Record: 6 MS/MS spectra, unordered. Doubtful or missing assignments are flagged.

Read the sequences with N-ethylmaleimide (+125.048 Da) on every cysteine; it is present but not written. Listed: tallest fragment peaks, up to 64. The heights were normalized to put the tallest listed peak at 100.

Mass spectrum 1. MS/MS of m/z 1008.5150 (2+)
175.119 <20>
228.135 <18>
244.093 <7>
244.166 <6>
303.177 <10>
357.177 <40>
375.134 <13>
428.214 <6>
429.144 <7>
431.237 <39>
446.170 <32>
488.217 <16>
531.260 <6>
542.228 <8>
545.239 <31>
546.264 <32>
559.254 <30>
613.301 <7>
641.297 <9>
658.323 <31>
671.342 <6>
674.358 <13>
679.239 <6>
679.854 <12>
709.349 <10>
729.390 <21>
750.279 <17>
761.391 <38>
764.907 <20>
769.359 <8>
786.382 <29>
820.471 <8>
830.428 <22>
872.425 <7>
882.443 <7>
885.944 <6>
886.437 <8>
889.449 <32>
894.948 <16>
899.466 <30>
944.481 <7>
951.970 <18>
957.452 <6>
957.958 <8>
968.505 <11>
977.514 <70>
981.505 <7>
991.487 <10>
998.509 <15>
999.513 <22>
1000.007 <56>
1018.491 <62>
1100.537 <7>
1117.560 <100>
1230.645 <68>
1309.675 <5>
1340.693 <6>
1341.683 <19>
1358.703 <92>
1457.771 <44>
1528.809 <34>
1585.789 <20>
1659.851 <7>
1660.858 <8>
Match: INEMAVQIVEQSKDQQR, probability 99%
Formula: C83H142N26O30S
Neutral mass: 2015.015 Da
Fragment matches:
y(1) 175.119
b(2) 228.135
int(NE) 244.093
y(2) 303.177
b(3) 357.177
int(NEM) 375.134
y(3) 431.237
int(NEMA) 446.170
b(4) 488.217
a(5) 531.260
b(5)-NH3 542.228
y(4) 546.264
b(5) 559.254
b(6)-NH3 641.297
b(6) 658.323
y(11)-NH3^2 671.342
y(5) 674.358
y(11)^2 679.854
y(12)^2 729.390
y(6) 761.391
y(13)^2 764.907
b(7)-NH3 769.359
b(7) 786.382
y(14)^2 830.428
y(7)-NH3 872.425
b(8)-NH3 882.443
y(15)-H2O^2 885.944
y(15)-NH3^2 886.437
y(7) 889.449
y(15)^2 894.948
b(8) 899.466
y(16)^2 951.970
b(9)-NH3 981.505
parent-H2O^2 999.513
parent-NH3^2 1000.007
y(8) 1018.491
y(9)-NH3 1100.537
y(9) 1117.560
y(10) 1230.645
y(11)-H2O 1340.693
y(11)-NH3 1341.683
y(11) 1358.703
y(12) 1457.771
y(13) 1528.809
b(14) 1585.789
y(14) 1659.851
y(14) isotope 1660.858

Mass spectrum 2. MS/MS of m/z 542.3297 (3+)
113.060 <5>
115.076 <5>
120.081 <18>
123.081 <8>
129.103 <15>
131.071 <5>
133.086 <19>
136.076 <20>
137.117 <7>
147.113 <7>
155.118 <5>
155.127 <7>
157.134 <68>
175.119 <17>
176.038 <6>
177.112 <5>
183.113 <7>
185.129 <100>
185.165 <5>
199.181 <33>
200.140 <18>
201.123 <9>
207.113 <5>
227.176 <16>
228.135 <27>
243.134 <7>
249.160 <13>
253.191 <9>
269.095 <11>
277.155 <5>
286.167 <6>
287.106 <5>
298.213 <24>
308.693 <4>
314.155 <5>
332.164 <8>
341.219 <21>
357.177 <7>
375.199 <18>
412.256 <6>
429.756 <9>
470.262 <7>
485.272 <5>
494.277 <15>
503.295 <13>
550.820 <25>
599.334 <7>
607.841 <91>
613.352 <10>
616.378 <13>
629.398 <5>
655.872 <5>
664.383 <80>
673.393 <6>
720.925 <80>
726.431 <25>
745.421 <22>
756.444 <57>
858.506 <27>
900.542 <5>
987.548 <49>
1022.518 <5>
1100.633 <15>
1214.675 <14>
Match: IALLNIELELKAER, probability 99%
Formula: C73H129N19O22
Neutral mass: 1623.967 Da
Fragment matches:
a(2) 157.134
y(1) 175.119
b(2) 185.129
int(LL-CO) 199.181
int(KA) 200.140
int(LL) 227.176
int(LN) 228.135
int(IE) 243.134
b(3) 298.213
y(5)^2 308.693
int(LLN) 341.219
int(NIE) 357.177
y(3) 375.199
int(ALLN) 412.256
y(7)^2 429.756
int(LNIE) 470.262
y(8)-H2O^2 485.272
y(8)^2 494.277
y(4) 503.295
y(9)^2 550.820
y(10)-NH3^2 599.334
y(10)^2 607.841
y(5) 616.378
y(11)-NH3^2 655.872
y(11)^2 664.383
y(12)^2 720.925
y(6) 745.421
y(13)^2 756.444
y(7) 858.506
y(8) 987.548
y(9) 1100.633
y(10) 1214.675

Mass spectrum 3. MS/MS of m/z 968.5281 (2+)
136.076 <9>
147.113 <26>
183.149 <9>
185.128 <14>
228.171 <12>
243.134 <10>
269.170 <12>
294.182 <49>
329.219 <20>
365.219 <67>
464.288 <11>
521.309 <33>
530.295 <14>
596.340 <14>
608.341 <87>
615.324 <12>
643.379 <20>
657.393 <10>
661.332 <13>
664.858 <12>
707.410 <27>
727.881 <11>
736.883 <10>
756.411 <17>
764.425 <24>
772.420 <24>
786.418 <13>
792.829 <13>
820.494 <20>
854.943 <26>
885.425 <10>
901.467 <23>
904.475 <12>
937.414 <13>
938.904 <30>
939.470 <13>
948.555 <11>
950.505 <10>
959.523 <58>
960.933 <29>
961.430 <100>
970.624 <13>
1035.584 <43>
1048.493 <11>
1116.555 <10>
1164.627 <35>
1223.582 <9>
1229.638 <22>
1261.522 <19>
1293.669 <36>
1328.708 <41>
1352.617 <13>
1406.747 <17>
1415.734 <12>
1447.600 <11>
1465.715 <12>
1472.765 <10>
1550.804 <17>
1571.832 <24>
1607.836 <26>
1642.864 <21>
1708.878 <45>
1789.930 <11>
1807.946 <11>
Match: KVTGGSLEESQLVSGVAFK, probability 99%
Formula: C85H142N22O29
Neutral mass: 1935.042 Da
Fragment matches:
y(1) 147.113
b(2) 228.171
int(LE) 243.134
y(2) 294.182
b(3) 329.219
y(3) 365.219
y(4) 464.288
y(5) 521.309
b(6) 530.295
y(6) 608.341
b(12)^2 615.324
b(7) 643.379
b(13)^2 664.858
y(7) 707.410
b(15)-H2O^2 727.881
b(15)^2 736.883
b(8) 772.420
b(16)^2 786.418
y(8) 820.494
y(17)^2 854.943
b(9) 901.467
y(18)^2 904.475
y(9) 948.555
parent-H2O^2 959.523
y(10) 1035.584
b(11) 1116.555
y(11) 1164.627
b(12) 1229.638
y(12) 1293.669
b(13) 1328.708
y(13) 1406.747
b(14) 1415.734
b(15) 1472.765
y(15) 1550.804
b(16) 1571.832
y(16) 1607.836
b(17) 1642.864
y(17) 1708.878
b(18) 1789.930
y(18) 1807.946

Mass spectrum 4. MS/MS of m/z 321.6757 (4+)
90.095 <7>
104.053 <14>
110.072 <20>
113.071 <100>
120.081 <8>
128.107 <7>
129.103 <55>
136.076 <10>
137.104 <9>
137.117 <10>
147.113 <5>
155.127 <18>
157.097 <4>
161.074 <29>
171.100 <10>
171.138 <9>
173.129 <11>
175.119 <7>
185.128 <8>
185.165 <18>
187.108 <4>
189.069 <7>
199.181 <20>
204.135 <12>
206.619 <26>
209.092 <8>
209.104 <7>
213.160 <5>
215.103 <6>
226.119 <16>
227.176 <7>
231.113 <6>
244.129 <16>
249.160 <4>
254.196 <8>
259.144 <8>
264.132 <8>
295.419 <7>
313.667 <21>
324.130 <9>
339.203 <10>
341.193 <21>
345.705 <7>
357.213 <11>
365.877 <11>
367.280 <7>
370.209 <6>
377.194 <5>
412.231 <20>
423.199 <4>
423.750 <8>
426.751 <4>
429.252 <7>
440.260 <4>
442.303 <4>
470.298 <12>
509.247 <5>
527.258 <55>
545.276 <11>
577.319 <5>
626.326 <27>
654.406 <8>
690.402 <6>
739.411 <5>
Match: GMDKLIVDAHGK, probability 99%
Formula: C55H94N16O17S
Neutral mass: 1282.674 Da
Fragment matches:
imm(M) 104.053
imm(H) 110.072
y(1)-H2O 129.103
y(1) 147.113
a(2) 161.074
y(3)^2 171.100
y(2)-NH3 187.108
b(2) 189.069
y(2) 204.135
y(4)^2 206.619
y(5)^2 264.132
y(6)^2 313.667
int(DAH) 324.130
y(3) 341.193
int(DKL) 357.213
y(10)^3 365.877
y(7)^2 370.209
y(4) 412.231
int(VDAH) 423.199
y(8)^2 426.751
int(DKLI) 470.298
y(5)-H2O 509.247
y(5) 527.258
b(5) 545.276
y(6) 626.326
y(7) 739.411

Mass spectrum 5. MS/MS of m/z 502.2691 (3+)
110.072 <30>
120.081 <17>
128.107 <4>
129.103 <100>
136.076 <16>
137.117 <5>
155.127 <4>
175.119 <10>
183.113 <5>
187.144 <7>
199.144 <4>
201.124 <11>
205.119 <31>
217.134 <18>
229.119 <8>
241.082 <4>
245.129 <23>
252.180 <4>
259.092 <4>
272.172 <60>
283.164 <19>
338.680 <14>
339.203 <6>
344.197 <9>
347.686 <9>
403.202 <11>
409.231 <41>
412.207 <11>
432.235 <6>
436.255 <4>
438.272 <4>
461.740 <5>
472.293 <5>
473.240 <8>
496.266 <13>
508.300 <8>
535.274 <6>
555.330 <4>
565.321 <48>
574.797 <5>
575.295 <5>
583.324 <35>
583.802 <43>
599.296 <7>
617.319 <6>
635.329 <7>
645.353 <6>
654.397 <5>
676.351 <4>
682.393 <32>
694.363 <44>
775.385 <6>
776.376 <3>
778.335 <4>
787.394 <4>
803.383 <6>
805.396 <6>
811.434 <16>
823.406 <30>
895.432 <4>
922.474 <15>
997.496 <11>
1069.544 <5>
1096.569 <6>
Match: (-17.03)-QVKPFVEEGVHPR, probability 99%
Formula: C69H105N19O19
Neutral mass: 1503.785 Da
Fragment matches:
imm(H) 110.072
imm(F) 120.081
y(1) 175.119
a(2) 183.113
int(VE-CO) 201.124
y(3)^2 205.119
int(PF-CO) 217.134
int(VE) 229.119
int(EE-H2O) 241.082
int(PF) 245.129
int(EE) 259.092
y(2) 272.172
y(5)^2 283.164
y(6)-H2O^2 338.680
b(3) 339.203
int(PFV) 344.197
y(6)^2 347.686
y(7)-H2O^2 403.202
y(3) 409.231
y(7)^2 412.207
y(11)^3 432.235
b(4) 436.255
y(8)^2 461.740
int(VKPF) 472.293
int(PFVE) 473.240
parent-H2O^3 496.266
y(4) 508.300
y(9)^2 535.274
a(5) 555.330
y(5) 565.321
y(10)-H2O^2 574.797
y(10)-NH3^2 575.295
b(5) 583.324
y(10)^2 583.802
b(11)^2 617.319
a(6) 654.397
y(6)-H2O 676.351
b(6) 682.393
y(6) 694.363
y(7)-H2O 805.396
b(7) 811.434
y(7) 823.406
y(8) 922.474
b(9) 997.496
y(9) 1069.544
b(10) 1096.569

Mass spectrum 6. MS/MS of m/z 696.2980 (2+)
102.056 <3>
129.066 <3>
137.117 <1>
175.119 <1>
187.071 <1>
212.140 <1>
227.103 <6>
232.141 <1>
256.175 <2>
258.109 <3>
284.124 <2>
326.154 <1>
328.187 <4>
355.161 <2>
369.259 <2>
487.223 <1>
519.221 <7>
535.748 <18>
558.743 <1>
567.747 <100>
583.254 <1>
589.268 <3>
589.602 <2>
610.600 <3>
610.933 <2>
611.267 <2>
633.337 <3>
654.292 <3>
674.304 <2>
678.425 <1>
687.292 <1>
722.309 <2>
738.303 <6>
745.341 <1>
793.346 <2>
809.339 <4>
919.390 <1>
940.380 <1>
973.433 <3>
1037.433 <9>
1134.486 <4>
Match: AGEPPMAGGGM(+15.99)GMGR, probability 55%; or AGEPPMAGGGMGM(+15.99)GR, probability 40%
Same sequence; the site is what is uncertain.
Neutral mass: 1390.581 Da
Fragment matches (top candidate):
imm(E) 102.056
b(2) 129.066
y(1) 175.119
int(GE) 187.071
int(EP) 227.103
y(2) 232.141
b(3) 258.109
int(GEP) 284.124
int(PPM) 326.154
b(4) 355.161
y(11)-CH4SO^2 487.223
y(11)^2 519.221
y(12)-CH4SO^2 535.748
y(12)^2 567.747
b(6) 583.254
b(7) 654.292
y(8)-CH4SO 674.304
parent-H2O^2 687.292
y(8) 738.303
y(9)-CH4SO 745.341
y(9) 809.339
y(10) 940.380
y(11)-CH4SO 973.433
y(11) 1037.433
y(12) 1134.486

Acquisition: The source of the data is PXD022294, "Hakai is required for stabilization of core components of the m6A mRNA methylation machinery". This sample is of Drosophila melanogaster origin. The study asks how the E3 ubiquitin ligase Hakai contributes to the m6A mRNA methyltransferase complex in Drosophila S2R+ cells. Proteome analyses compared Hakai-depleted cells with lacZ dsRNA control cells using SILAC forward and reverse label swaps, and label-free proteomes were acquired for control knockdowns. The sample: strain: S2R+; material: cells; silac mix: Hakai knockdown (heavy) vs lacZ control knockdown (light), forward. Protease: trypsin. Acquired on Q Exactive Plus with HCD.